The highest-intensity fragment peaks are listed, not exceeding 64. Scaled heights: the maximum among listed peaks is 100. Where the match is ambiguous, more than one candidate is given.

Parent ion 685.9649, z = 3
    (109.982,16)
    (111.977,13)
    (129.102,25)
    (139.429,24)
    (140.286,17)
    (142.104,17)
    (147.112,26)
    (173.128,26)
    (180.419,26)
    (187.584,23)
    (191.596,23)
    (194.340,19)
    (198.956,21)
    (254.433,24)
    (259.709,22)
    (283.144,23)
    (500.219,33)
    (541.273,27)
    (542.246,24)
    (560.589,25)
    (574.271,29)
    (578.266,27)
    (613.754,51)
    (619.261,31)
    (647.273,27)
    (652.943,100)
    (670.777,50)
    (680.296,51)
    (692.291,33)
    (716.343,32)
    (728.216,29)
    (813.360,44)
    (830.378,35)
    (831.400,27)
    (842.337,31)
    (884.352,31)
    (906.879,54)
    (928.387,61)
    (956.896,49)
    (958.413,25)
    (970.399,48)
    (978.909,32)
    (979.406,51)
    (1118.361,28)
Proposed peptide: VTATQFYYVDNAAGNNNR, carrying a calcium ion in place of two protons (+37.947 Da) at an undetermined site
Conf.: 0.40
Neutral mass: 2054.873 Da
Peaks accounted for:
    (109.982,16) [?]
    (111.977,13) [?]
    (129.102,25) [?]
    (139.429,24) [?]
    (140.286,17) [?]
    (142.104,17) [?]
    (147.112,26) [?]
    (173.128,26) [a(2)]
    (180.419,26) [?]
    (187.584,23) [?]
    (191.596,23) [?]
    (194.340,19) [?]
    (198.956,21) [?]
    (254.433,24) [?]
    (259.709,22) [?]
    (283.144,23) [?]
    (500.219,33) [y(4)-NH3]
    (541.273,27) [?]
    (542.246,24) [?]
    (560.589,25) [?]
    (574.271,29) [y(5)]
    (578.266,27) [?]
    (613.754,51) [?]
    (619.261,31) [y(16) 3+]
    (647.273,27) [?]
    (652.943,100) [y(17) 3+]
    (670.777,50) [?]
    (680.296,51) [precursor-NH3 3+]
    (692.291,33) [?]
    (716.343,32) [y(7)]
    (728.216,29) [?]
    (813.360,44) [y(8)-NH3]
    (830.378,35) [y(8)]
    (831.400,27) [?]
    (842.337,31) [y(14) 2+]
    (884.352,31) [y(15)-NH3 2+]
    (906.879,54) [?]
    (928.387,61) [y(16) 2+]
    (956.896,49) [?]
    (958.413,25) [?]
    (970.399,48) [y(17)-NH3 2+]
    (978.909,32) [y(17) 2+]
    (979.406,51) [y(17) 2+ 13C]
    (1118.361,28) [?]

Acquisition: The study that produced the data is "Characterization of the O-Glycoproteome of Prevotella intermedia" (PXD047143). The sample material stems from Prevotella intermedia ATCC 25611 = DSM 20706. Conditions of this sample: strain: ATCC 25611. For digestion, trypsin was used. Data were collected on Orbitrap Fusion Lumos.